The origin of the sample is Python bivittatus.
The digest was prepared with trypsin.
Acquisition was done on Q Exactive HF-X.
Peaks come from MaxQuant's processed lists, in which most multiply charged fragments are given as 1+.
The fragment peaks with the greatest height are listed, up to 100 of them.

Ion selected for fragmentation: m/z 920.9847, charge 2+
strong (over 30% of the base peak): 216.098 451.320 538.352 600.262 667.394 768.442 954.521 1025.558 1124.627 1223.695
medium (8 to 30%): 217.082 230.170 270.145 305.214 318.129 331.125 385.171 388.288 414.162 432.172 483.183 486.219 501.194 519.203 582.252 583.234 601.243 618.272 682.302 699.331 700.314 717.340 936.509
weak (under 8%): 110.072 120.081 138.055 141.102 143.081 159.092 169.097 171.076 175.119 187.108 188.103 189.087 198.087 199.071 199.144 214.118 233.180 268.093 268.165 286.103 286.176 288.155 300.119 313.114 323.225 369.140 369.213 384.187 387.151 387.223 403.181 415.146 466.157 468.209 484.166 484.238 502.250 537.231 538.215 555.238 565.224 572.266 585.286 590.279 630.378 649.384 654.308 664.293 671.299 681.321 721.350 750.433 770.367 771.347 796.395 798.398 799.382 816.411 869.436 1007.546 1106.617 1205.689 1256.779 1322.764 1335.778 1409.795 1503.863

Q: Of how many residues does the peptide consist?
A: 14 residues.

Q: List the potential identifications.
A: NTDTSVVVAWTESK(tmtpro) (0.99)

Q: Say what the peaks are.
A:
ion	m/z
y6	1025.56
y4	768.44
y5	954.52
y7	1124.63
y2	538.35
y3	667.39
y1	451.32
y8	1223.70
b2	216.10
b6-H2O	600.26
b5-H2O	501.19
b4	432.17
b7-NH3	700.31
b7-H2O	699.33
b3	331.13
tag ion	305.21
internal-TD	217.08
b6	618.27
b7	717.34
internal-TSV-H2O	270.15
b4-H2O	414.16
b5	519.20
b6-NH3	601.24
internal-TDT	318.13
y5-H2O	936.51
a2	188.10
y3-H2O	649.38
y6-H2O	1007.55
y9	1322.76
imm W	159.09
internal-VV	199.14
y7-H2O	1106.62
internal-TSVV	387.22
b2-H2O	198.09
b2-NH3	199.07
y10	1409.80
internal-DTSV	403.18
b3-H2O	313.11
internal-TDT-H2O	300.12
internal-TSV	288.16
internal-SVV	286.18
b4-NH3	415.15
internal-TS-H2O	171.08
y4-H2O	750.43
a6	590.28
b8	816.41
internal-SV-H2O	169.10
b8-H2O	798.40
internal-SVV-H2O	268.17
b8-NH3	799.38
internal-SV	187.11
y8-H2O	1205.69
internal-TS	189.09
b9-H2O	869.44

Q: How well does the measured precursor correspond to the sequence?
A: Since the calculated m/z is 920.9842, the error works out to +0.5 ppm.